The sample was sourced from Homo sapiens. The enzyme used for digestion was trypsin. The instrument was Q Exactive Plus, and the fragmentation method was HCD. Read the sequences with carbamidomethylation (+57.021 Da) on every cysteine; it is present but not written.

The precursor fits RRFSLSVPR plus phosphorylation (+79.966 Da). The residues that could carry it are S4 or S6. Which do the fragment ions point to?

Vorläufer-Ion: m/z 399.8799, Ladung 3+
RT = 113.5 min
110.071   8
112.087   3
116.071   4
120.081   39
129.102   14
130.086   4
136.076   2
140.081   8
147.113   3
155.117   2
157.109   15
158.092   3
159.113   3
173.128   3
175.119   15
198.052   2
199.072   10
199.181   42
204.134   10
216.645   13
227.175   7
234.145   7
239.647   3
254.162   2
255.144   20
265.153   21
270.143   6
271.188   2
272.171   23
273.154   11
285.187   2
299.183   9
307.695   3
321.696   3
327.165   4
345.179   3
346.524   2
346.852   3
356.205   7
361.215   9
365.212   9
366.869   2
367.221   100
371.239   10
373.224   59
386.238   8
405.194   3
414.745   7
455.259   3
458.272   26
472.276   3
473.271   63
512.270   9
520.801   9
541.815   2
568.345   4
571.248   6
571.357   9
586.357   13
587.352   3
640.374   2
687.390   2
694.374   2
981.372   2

The modification must be on S4, not on S6, to fit y4 at 458.272 and y5 at 571.357. The position is S4, as in RRFS(+79.97)LSVPR.

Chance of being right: 99%
Peaks accounted for: y1 175.119; y2 272.171; y3 371.239; y4 458.272; y5 571.357; b2 2+ 157.109; y1-NH3 158.092; y2-H2O 254.162; y2-NH3 255.144; y6-H3PO4 640.374; y8-H3PO4 2+ 472.276; b4-H3PO4 2+ 265.153; b5-H3PO4 2+ 321.696; b6-H3PO4 2+ 365.212; b6-H2O 2+ 405.194; b7-H3PO4 2+ 414.745; p-H3PO4 3+ 367.221; imm R-NH3 112.087; imm F 120.081